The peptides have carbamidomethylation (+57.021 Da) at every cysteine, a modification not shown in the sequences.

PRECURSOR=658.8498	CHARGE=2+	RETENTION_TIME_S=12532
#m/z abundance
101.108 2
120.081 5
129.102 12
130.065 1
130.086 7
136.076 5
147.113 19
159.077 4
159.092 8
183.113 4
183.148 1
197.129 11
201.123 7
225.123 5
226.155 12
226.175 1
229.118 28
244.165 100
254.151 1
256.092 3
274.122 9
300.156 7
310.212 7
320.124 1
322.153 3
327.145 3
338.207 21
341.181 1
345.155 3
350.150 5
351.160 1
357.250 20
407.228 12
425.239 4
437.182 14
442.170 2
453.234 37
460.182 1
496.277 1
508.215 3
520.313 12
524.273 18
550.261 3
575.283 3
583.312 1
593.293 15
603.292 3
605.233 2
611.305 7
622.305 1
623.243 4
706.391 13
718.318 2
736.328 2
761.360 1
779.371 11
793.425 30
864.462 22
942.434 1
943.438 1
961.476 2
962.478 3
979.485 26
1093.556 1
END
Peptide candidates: {"(pyro)-QLLDASWYLPK": 0.99}
Theoretical neutral mass: 1315.6812 Da
Mass error: +2.9 ppm
Taxon: Homo sapiens
Explained peaks: {"101.11": "immonium K", "129.10": "y1-H2O", "130.09": "y1-NH3", "136.08": "immonium Y", "147.11": "y1", "159.08": "int(AS)", "159.09": "immonium W", "197.13": "a2", "201.12": "int(LD-CO)", "225.12": "b2", "226.16": "y2-H2O", "229.12": "int(LD)", "244.17": "y2", "300.16": "int(LDA)", "310.21": "a3", "322.15": "int(WY-CO)", "327.15": "int(ASW-H2O)", "338.21": "b3", "345.16": "int(ASW)", "350.15": "int(WY)", "357.25": "y3", "425.24": "a4", "437.18": "int(SWY)", "453.23": "b4", "460.18": "int(DASW)", "496.28": "a5", "508.22": "int(ASWY)", "520.31": "y4", "524.27": "b5", "583.31": "a6", "593.29": "b6-H2O", "611.31": "b6", "706.39": "y5", "779.37": "b7-H2O", "793.43": "y6", "864.46": "y7", "942.43": "b8-H2O", "943.44": "b8-H2O iso1", "961.48": "y8-H2O", "979.49": "y8"}

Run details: Species: Homo sapiens. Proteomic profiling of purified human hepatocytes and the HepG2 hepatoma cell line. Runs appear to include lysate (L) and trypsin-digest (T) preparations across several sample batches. Sample conditions: method: Q Exactive, LC-MS/MS. The fragmentation method was HCD.